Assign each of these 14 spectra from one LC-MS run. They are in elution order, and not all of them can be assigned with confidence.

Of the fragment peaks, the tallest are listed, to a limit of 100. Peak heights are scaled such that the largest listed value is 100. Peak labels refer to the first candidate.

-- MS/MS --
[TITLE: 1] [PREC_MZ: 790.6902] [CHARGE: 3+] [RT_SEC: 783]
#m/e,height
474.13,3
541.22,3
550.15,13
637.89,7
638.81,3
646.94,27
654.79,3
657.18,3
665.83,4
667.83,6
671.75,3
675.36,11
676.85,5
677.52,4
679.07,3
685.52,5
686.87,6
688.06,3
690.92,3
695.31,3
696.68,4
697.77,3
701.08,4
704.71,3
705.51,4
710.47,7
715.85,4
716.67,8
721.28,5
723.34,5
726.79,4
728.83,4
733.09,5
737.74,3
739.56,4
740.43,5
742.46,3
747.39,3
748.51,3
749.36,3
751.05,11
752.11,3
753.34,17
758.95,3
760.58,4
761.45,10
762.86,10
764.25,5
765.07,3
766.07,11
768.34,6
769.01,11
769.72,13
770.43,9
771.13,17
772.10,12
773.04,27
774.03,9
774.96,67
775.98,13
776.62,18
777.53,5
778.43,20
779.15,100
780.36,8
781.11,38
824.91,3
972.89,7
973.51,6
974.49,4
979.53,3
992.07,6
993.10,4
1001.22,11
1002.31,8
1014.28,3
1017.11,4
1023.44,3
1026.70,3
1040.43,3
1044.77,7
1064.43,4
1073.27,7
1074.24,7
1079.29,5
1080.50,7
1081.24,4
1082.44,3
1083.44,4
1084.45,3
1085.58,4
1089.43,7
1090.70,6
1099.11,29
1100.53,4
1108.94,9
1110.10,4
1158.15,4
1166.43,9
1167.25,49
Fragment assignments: no ion series assigned
Peptide: unknown

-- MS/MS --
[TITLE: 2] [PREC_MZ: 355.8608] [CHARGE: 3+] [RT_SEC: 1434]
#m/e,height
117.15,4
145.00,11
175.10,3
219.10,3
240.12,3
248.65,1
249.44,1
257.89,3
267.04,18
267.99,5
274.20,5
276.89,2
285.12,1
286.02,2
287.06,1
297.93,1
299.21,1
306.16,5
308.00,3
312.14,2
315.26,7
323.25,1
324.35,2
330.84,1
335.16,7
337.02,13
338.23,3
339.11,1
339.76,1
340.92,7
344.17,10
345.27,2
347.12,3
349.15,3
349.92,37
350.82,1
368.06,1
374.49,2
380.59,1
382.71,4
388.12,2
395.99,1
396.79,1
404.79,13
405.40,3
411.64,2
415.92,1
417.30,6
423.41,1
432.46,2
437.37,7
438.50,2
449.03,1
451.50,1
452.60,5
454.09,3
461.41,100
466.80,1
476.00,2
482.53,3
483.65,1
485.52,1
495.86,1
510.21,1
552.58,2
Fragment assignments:
- 175.10: y_1
- 274.20: y_2
- 404.79: y_6^2
- 461.41: y_7^2
- 337.02: y_8^3
- 145.00: b_2
- 315.26: b_6^2
- 240.12: b_3-18
- 117.15: a_2
- 349.92: precursor-18^3
Peptide: GSLK[Carbamidomethyl]ADYVR, moderate or GSLKAD[Carbamidomethyl]YVR, very low

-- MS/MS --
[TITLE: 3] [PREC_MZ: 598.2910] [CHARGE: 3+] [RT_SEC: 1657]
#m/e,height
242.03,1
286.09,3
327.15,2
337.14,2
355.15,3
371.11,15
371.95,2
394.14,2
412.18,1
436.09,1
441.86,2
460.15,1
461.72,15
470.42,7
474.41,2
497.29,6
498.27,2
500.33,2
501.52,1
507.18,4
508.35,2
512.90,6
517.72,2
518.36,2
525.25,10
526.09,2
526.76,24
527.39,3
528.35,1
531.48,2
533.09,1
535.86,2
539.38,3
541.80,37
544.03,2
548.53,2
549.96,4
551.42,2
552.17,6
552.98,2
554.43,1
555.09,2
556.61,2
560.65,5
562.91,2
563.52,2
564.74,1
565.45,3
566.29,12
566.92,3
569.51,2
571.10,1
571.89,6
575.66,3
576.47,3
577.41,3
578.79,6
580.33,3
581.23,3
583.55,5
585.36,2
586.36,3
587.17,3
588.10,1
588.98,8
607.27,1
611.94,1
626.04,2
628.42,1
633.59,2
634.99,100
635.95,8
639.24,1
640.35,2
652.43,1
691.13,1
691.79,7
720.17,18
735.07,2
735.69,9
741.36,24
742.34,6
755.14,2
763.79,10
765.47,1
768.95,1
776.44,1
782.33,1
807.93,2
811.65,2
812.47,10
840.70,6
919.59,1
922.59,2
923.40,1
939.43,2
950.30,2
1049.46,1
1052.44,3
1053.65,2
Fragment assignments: no ion series assigned
Peptide: unknown

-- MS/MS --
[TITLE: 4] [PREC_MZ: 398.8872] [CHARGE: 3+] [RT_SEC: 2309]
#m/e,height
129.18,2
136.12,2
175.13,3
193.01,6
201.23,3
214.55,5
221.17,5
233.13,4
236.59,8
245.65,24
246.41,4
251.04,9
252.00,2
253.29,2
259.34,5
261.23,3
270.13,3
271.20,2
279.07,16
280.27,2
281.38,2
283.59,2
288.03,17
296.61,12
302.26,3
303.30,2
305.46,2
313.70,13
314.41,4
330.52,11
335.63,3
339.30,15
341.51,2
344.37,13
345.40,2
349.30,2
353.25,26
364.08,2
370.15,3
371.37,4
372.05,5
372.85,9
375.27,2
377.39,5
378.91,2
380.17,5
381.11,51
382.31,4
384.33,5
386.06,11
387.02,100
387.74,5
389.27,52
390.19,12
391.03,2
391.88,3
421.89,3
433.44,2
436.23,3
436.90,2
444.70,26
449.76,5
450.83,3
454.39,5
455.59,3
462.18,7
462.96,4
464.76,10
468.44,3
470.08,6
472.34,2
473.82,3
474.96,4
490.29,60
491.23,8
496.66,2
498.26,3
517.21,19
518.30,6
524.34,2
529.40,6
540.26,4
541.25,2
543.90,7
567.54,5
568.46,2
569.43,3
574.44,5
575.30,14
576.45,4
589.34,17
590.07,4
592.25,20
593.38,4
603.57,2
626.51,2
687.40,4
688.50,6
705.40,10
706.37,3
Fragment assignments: no ion series assigned
Peptide: unidentified

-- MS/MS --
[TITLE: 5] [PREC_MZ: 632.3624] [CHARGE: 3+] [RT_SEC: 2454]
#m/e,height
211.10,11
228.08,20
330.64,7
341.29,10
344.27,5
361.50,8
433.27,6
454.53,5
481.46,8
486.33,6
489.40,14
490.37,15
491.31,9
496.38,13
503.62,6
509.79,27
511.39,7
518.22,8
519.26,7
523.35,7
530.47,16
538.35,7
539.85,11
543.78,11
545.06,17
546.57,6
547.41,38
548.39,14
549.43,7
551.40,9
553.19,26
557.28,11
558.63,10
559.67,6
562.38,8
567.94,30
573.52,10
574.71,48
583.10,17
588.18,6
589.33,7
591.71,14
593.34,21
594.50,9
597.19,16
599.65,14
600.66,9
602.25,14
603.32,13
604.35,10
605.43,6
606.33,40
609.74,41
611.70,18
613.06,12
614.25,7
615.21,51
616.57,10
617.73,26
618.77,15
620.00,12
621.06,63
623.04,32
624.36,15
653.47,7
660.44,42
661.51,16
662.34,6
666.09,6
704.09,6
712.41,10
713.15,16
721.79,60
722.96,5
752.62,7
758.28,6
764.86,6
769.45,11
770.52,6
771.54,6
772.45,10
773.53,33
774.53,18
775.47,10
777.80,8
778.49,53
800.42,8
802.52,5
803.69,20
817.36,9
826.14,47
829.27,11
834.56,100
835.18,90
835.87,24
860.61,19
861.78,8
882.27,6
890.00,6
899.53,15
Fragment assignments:
- 433.27: y_3
- 547.41: y_4
- 660.44: y_5
- 773.53: y_6
- 860.61: y_7
- 538.35: y_9^2
- 721.79: y_12^2
- 834.56: y_14^2
- 228.08: b_2
- 341.29: b_3
- 454.53: b_4
- 518.22: b_9^2
- 211.10: b_2-17
- 802.52: b_7-18
- 481.46: y_8^2 or y_12^3
- 548.39: y_4+i
- 661.51: y_5+i
- 774.53: y_6+i
- 861.78: y_7+i
Peptide: VQLLHTQNTSLINTK[Carbamidomethyl]K, moderate or VQLLHTQNTSLINTKK[Carbamidomethyl], very low

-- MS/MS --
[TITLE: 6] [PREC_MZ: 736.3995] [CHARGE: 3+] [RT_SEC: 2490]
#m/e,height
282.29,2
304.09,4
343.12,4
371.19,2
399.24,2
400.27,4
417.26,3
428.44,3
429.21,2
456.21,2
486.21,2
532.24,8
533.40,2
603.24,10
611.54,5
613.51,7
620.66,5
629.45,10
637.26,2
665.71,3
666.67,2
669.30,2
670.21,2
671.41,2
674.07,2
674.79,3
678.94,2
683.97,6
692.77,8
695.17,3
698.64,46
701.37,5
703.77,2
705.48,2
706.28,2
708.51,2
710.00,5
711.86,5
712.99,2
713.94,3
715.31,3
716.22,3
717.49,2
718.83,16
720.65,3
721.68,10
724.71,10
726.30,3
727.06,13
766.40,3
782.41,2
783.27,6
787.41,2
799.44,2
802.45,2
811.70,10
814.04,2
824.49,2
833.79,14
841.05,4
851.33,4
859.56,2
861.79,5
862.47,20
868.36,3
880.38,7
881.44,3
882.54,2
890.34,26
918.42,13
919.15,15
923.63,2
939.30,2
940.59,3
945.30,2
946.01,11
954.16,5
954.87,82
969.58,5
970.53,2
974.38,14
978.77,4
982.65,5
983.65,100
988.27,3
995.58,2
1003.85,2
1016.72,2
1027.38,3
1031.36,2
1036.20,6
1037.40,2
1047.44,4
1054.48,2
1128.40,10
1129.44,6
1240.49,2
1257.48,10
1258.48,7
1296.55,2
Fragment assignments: no ion series assigned
Peptide: none found

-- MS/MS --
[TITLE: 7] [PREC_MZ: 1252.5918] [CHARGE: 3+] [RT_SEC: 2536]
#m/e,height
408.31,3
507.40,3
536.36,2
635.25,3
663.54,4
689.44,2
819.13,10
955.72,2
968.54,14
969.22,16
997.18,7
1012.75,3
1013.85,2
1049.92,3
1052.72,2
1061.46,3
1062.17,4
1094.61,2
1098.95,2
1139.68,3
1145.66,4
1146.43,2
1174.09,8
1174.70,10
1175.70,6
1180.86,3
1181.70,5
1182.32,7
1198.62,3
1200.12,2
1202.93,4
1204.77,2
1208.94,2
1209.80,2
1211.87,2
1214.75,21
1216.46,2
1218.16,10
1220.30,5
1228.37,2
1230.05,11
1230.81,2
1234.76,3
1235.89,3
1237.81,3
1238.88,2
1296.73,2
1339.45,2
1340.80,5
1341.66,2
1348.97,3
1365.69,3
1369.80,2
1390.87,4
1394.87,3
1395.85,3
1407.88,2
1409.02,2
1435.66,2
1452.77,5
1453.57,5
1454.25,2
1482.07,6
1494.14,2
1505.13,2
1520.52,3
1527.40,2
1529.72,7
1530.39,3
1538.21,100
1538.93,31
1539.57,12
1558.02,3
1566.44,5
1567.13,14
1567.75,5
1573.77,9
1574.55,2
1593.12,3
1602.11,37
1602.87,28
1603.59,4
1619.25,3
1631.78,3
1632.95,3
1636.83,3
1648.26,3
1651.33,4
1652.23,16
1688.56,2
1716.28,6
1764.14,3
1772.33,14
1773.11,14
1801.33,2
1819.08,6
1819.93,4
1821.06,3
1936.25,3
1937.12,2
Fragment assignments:
- 507.40: y_5
- 1061.46: y_11
- 1567.75: y_16
- 1819.08: y_19
- 1390.87: y_27^2
- 1529.72: y_29^2
- 969.22: b_17^2
- 1094.61: b_20^2
- 1819.93: y_19+i
Peptide: LPGSDNLYDDPYQPEMTPGPLQPPAAPPTSTSSSAR as its M+1 isotope, low

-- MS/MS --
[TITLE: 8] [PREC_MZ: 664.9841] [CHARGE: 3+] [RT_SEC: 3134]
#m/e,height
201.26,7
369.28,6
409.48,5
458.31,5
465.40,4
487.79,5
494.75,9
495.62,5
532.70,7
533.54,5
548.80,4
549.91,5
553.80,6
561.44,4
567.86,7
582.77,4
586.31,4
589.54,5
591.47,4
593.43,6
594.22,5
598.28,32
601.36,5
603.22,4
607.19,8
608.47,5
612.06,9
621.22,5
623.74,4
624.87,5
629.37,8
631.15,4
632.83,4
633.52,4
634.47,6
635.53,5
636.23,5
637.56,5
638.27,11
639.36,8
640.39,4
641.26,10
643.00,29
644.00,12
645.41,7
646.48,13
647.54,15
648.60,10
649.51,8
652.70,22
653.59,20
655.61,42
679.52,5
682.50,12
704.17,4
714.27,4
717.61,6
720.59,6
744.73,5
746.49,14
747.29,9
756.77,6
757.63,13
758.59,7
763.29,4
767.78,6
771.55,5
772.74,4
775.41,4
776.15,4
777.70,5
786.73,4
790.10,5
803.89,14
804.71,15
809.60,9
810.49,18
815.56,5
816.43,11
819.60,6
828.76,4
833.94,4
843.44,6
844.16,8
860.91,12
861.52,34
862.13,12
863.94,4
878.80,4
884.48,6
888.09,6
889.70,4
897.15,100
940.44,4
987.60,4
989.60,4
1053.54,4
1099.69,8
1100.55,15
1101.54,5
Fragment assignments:
- 682.50: y_11^2
- 746.49: y_12^2
- 897.15: y_15^2
- 598.28: y_15^3
- 816.43: b_8
- 803.89: y_13^2 or b_14-18^2
- 861.52: y_14^2 or b_15^2
Peptide: AEAN[Deamidated]DQDAIQEKFYPPR, moderate or AEANDQDAIQEKFYPPR as its M+1 isotope, very low

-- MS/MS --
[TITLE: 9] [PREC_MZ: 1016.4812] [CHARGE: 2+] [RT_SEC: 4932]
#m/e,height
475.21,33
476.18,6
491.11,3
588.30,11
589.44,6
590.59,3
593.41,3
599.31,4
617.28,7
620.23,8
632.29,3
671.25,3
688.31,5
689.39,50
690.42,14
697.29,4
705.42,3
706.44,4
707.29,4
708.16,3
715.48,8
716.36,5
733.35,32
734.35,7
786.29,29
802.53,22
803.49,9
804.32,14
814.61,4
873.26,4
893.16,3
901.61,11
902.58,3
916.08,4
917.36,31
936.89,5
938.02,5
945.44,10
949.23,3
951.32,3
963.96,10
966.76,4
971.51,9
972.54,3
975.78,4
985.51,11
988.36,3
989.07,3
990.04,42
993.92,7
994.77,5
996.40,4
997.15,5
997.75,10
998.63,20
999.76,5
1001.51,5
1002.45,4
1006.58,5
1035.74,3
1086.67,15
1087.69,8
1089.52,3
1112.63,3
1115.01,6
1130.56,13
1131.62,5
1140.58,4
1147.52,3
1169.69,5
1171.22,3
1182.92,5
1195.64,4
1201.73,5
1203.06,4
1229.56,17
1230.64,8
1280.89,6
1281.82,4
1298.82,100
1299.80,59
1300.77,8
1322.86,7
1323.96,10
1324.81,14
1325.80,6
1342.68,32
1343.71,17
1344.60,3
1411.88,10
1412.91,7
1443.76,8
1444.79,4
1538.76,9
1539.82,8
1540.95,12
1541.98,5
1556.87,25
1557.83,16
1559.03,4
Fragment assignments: no ion series assigned
Peptide: unassigned

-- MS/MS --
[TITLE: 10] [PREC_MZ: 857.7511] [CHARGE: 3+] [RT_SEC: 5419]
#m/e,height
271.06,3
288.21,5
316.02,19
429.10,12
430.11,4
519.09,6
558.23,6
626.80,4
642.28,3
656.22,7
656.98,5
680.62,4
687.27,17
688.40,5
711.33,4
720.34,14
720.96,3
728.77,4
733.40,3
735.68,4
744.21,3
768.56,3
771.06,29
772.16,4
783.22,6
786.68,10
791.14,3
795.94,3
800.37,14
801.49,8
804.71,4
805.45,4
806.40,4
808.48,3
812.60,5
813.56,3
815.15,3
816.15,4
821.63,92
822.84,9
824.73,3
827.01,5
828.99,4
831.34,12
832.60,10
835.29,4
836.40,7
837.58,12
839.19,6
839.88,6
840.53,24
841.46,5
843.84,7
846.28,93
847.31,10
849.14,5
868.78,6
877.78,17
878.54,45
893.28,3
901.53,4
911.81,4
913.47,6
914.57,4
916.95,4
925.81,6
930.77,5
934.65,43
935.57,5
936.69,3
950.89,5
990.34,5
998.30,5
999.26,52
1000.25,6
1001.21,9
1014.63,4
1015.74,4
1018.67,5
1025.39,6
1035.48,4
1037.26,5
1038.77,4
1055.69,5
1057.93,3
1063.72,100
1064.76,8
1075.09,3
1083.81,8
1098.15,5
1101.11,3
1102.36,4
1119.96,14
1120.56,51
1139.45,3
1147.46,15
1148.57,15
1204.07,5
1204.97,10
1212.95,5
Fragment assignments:
- 733.40: y_6
- 720.34: y_11^2
- 771.06: y_12^2
- 821.63: y_13^2
- 877.78: y_14^2
- 934.65: y_15^2
- 999.26: y_16^2
- 1063.72: y_17^2
- 1119.96: y_18^2
- 846.28: b_13^2
- 316.02: b_2-17
- 429.10: b_3-17
- 687.27: b_5-17
- 800.37: b_6-17
- 837.58: b_13-18^2
- 1147.46: b_18-18^2
- 430.11: b_3-17+i
- 688.40: b_5-17+i
- 801.49: b_6-17+i
Peptide: [Carbamidomethyl]-QFLEELLTTQC[Carbamidomethyl]DRFSQEEIK, low

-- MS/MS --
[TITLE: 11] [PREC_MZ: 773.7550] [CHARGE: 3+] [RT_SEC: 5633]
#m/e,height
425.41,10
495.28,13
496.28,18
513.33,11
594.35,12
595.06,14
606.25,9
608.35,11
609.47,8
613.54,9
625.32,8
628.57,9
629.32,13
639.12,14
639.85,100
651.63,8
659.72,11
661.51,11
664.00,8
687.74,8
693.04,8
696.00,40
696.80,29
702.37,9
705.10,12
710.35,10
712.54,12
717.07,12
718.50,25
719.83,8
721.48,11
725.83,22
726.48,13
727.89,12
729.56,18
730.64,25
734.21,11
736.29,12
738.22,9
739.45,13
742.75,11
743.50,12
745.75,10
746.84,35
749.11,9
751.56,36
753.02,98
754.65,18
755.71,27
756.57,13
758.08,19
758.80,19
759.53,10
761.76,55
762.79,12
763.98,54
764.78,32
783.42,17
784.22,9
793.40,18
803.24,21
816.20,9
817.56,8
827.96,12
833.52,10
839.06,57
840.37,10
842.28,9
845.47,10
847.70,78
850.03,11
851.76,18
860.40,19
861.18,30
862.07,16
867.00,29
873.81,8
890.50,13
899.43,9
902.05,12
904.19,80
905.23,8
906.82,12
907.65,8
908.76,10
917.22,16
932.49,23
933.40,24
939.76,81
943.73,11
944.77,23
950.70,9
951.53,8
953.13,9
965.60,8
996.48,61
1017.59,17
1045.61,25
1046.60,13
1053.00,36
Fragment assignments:
- 625.32: y_5
- 965.60: y_8
- 661.51: y_11^2
- 783.42: y_13^2
- 847.70: y_14^2
- 904.19: y_15^2
- 939.76: y_16^2
- 996.48: y_17^2
- 1053.00: y_18^2
- 513.33: b_5
Peptide: QSILAIQN[Deamidated]EVEKVIQSYSIR, moderate or QSILAIQ[Deamidated]NEVEKVIQSYSIR, very low

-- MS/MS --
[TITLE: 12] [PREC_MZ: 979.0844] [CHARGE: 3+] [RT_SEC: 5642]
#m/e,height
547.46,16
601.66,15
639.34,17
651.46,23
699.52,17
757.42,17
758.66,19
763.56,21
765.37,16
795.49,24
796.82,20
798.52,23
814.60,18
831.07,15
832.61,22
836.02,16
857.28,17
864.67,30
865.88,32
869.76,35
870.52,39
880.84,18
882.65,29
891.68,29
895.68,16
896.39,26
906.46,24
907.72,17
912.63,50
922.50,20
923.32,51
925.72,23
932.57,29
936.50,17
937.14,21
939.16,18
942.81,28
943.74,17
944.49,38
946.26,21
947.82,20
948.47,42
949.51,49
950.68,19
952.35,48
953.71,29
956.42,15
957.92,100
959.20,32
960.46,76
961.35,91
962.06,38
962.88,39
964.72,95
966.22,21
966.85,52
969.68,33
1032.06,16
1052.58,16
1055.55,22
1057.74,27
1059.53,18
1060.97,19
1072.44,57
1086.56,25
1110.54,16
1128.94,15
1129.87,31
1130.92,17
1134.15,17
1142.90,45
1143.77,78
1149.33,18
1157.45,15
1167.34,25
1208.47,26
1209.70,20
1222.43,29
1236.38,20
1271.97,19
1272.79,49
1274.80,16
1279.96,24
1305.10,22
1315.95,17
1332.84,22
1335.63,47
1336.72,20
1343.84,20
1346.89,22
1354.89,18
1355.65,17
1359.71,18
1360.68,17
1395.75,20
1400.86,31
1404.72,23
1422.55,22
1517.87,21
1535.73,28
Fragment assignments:
- 651.46: y_6
- 798.52: y_7
- 912.63: y_8
- 1072.44: y_9
- 1143.77: y_10
- 1343.84: y_12
- 1400.86: y_13
- 757.42: y_14^2
- 939.16: y_17^2
- 944.49: b_10
- 1059.53: b_11
- 1335.63: b_13
- 1535.73: b_15
- 832.61: b_17^2
- 932.57: b_19^2
- 1142.90: b_22^2
- 1359.71: b_26^2
- 1272.79: y_11 or b_24^2
- 1336.72: b_13+i
Peptide: [Carbamidomethyl]-GTGGDSGPEEDYLSLGAEAC[Carbamidomethyl]NFMQSSAK, very low or GTGGDSGPE[Carbamidomethyl]EDYLSLGAEAC[Carbamidomethyl]NFMQSSAK, very low or GTGGD[Carbamidomethyl]SGPEEDYLSLGAEAC[Carbamidomethyl]NFMQSSAK, very low or GTGGDSGPEE[Carbamidomethyl]DYLSLGAEAC[Carbamidomethyl]NFMQSSAK, very low

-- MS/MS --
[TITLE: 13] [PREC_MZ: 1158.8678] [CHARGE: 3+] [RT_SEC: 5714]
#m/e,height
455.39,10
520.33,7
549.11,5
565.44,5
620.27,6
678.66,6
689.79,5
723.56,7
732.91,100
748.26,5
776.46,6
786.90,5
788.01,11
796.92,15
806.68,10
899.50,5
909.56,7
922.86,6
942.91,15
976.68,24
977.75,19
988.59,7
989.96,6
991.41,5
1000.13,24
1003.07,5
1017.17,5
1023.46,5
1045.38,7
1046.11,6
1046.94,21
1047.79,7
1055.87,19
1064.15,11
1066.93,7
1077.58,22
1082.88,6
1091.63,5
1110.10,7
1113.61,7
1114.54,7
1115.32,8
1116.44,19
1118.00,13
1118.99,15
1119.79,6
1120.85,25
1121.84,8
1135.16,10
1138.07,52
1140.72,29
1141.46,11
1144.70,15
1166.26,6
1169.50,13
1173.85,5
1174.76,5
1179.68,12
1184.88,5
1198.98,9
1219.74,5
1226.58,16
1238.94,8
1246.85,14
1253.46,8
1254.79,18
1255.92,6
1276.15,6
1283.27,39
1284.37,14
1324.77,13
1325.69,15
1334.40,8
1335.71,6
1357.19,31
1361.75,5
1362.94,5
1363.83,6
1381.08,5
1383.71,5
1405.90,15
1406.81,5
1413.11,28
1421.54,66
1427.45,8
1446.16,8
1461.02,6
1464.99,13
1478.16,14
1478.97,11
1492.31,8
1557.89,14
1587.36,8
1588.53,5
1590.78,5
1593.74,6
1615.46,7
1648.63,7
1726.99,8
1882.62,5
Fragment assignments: no ion series assigned
Peptide: none found

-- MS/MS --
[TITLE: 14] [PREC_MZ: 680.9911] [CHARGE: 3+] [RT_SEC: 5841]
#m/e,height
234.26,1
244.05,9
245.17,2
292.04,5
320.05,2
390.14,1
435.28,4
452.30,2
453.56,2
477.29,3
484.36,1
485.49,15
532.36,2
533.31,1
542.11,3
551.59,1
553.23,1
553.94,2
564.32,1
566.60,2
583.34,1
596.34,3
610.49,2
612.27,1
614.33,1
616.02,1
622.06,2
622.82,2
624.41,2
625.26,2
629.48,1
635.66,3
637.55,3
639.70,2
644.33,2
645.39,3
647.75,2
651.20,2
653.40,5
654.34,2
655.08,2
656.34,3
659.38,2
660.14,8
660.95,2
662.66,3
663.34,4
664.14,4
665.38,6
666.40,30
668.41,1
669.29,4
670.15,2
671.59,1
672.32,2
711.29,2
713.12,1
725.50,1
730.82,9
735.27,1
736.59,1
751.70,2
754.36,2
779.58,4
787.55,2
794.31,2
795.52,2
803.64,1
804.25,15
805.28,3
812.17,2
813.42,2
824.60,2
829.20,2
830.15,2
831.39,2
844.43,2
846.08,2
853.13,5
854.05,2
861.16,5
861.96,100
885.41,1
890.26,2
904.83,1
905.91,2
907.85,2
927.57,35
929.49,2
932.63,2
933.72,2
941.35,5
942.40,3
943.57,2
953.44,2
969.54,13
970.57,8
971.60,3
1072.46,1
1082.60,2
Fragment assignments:
- 969.54: y_8
- 485.49: y_8^2
- 730.82: y_12^2
- 804.25: y_13^2
- 435.28: b_3
- 779.58: b_12^2
- 794.31: b_6-18
- 941.35: b_7-18
- 942.40: b_7-18+i
- 970.57: y_8+i
Peptide: [Carbamidomethyl]-MMDFETFLPM[Oxidation]LQHISK, very low

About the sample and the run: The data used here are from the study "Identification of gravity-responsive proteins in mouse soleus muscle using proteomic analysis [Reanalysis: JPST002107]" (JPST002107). The sample was obtained from Mus musculus. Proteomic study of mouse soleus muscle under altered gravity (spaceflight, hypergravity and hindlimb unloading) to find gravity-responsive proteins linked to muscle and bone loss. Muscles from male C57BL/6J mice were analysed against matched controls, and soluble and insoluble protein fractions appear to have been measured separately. Protein cleavage by trypsin. Instrument = LTQ Orbitrap Elite; fragmentation = CID. Fragment masses are of low resolution, good to about 0.5 m/z.